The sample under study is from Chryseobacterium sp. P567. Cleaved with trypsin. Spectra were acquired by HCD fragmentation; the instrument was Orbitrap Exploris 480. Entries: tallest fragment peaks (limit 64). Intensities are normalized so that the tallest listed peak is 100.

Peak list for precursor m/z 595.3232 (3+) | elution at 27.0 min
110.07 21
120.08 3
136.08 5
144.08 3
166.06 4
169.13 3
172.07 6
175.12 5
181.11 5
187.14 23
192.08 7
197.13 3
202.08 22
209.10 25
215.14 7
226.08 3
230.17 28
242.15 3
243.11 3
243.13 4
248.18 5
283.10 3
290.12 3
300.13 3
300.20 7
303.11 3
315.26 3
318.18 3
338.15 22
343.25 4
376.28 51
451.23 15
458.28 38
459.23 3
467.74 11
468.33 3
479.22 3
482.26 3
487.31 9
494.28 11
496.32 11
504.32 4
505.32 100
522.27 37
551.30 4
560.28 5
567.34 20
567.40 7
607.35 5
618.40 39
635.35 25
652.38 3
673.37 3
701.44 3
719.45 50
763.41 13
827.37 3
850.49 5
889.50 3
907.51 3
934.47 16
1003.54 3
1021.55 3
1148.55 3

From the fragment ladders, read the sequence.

Neutral precursor mass: 1782.948 Da, from m/z 595.3232 at charge 3+.

Take water plus a proton (19.018) as the start and read the y series from the C-terminus:
y1 376.28: +357.26 = K(+229.16)
y2 505.32: +129.04 = E
y3 618.40: +113.08 = L/I
y4 719.45: +101.05 = T
y5 850.49: +131.04 = M
y6 907.51: +57.02 = G
y7 1021.55: +114.04 = N
Going from the last y ion to the whole peptide (MH+): 762.41 = a stretch of undetermined residues

From the N-terminus, the b series, with one proton (1.007) as its origin:
b2 209.10: +208.09 = a gap consistent with A + H
b3 338.15: +129.05 = E
b4 451.23: +113.08 = L/I
b5 522.27: +71.04 = A
b6 635.35: +113.08 = L/I
b7 763.41: +128.06 = Q
b9 934.47: +171.06 = a gap consistent with G + N

Partial sequence: [gap 208.09]ELALQNGMTLEK[TMT6plex]. Leu and Ile weigh the same, so both are written L.

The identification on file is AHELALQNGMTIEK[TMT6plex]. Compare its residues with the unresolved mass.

208.09 Da is AH, whose residues add up to 208.096.
Whole peptide: calculated 1782.950 Da, measured 1782.948.

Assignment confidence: 99%
Ion assignments:
- 505.32: y2
- 376.28: y1
- 719.45: y4
- 618.40: y3
- 522.27: b5
- 230.17: tag ion
- 209.10: b2
- 635.35: b6
- 187.14: internal TI-CO
- 338.15: b3
- 110.07: H immonium
- 934.47: b9
- 451.23: b4
- 763.41: b7
- 467.74: b9^2
- 487.31: y2-H2O
- 215.14: internal TI
- 172.07: internal NG
- 850.49: y5
- 181.11: a2
- 607.35: a6
- 243.13: internal EL
- 243.11: internal QN
- 907.51: y6
- 889.50: y6-H2O
- 1003.54: y7-H2O
- 459.23: b9-NH3^2
- 303.11: internal NGM
- 318.18: b6^2
- 197.13: internal TI-H2O
- 290.12: internal GMT
- 242.15: internal LQ
- 1148.55: b11-H2O
- 701.44: y4-H2O
- 1021.55: y7
- 300.13: internal QNG
- 144.08: internal NG-CO